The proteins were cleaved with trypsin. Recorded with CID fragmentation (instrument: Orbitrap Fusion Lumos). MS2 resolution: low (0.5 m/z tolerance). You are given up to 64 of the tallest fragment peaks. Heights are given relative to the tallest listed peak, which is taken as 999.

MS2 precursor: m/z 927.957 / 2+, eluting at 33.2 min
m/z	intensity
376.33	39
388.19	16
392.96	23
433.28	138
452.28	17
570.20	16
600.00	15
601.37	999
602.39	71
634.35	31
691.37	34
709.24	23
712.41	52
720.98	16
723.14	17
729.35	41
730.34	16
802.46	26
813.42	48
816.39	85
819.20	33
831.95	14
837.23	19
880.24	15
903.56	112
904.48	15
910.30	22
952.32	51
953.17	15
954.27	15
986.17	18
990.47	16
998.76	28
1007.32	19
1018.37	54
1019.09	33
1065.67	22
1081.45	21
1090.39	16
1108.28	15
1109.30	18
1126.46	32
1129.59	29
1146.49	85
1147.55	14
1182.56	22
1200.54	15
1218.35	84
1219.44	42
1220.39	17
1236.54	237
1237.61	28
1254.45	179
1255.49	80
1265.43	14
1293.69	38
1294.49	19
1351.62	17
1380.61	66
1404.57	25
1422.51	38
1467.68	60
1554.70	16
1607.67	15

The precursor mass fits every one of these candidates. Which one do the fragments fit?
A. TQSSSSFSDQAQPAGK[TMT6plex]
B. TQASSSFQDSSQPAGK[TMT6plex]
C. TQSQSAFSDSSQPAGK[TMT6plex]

TQASSSFQDSSQPAGK[TMT6plex], candidate B. Number of matched b and y ions: 9 for A, 21 for B and 14 for C.

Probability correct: 0.99
Peak assignments: 601.37 (y4) | 1236.54 (b12-H2O) | 1254.45 (b12) | 433.28 (y2) | 903.56 (y7) | 816.39 (y6) | 1146.49 (y9) | 1255.49 (b12 iso1) | 602.39 (y4 iso1) | 1380.61 (y11) | 1467.68 (y12) | 1018.37 (y8) | 712.41 (y5-NH3) | 952.32 (b9) | 813.42 (y14++) | 729.35 (y5) | 376.33 (y1) | 1422.51 (b14) | 1293.69 (y10) | 819.20 (b8-H2O) | 1126.46 (b11) | 1129.59 (y9-NH3) | 1237.61 (b12-H2O iso1) | 1404.57 (b14-H2O) | 709.24 (b7) | 1294.49 (y10 iso1) | 730.34 (y5 iso1) | 953.17 (b9 iso1) | 904.48 (y7 iso1) | 1147.55 (y9 iso1)